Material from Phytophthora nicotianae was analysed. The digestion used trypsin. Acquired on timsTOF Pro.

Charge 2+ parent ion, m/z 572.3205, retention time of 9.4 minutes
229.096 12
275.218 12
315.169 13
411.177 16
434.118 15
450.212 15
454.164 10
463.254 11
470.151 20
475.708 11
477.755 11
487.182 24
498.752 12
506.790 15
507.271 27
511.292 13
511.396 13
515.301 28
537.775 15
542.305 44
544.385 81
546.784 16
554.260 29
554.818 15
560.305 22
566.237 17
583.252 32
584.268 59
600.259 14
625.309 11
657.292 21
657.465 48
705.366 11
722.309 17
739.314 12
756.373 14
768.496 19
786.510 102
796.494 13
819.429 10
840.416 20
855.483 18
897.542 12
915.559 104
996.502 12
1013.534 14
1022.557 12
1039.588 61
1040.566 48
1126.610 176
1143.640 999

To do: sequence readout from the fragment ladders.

The precursor is at m/z 572.3205, its charge is 2+, and its neutral mass is 1142.626 Da.

y ions: C-terminus first, starting mass water plus a proton (19.018):
y ion 544.385: +525.367 = a stretch of undetermined residues
y ion 657.465: +113.080 = L/I
y ion 786.510: +129.045 = E
y ion 915.559: +129.049 = E
Last y ion to MH+: 228.07 = a mass that would fit M + P, or N + N

b series, read from the N-terminus, beginning at a proton (1.007):
b2 229.096: +228.089 = a mass that would fit M + P, or N + N
b4 487.182: +258.086 = perhaps E + E
b5 600.259: +113.077 = L/I
b6 657.292: +57.033 = G
The last b ion falls 468.33 short of MH+ minus water, which corresponds to a stretch of undetermined residues

Together the steps give [gap 228.089]EELG[gap 468.33], with each open stretch written as its mass. Read L as L or I.

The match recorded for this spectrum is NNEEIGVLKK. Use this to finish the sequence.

Gap 228.089 -> NN (228.086)
Gap 468.33 -> VLKK (468.342)
Its calculated mass is 1142.630 Da, and the precursor gives 1142.626.

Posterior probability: 99%
Ion assignments:
b2	229.096
b4-NH3	470.151
b4	487.182
y9-NH3++	506.790
y9++	515.301
y5	544.385
b5	600.259
b6	657.292
y6	657.465
b7-NH3	739.314
y7-H2O	768.496
y7	786.510
y8-H2O	897.542
y8	915.559
p	1143.640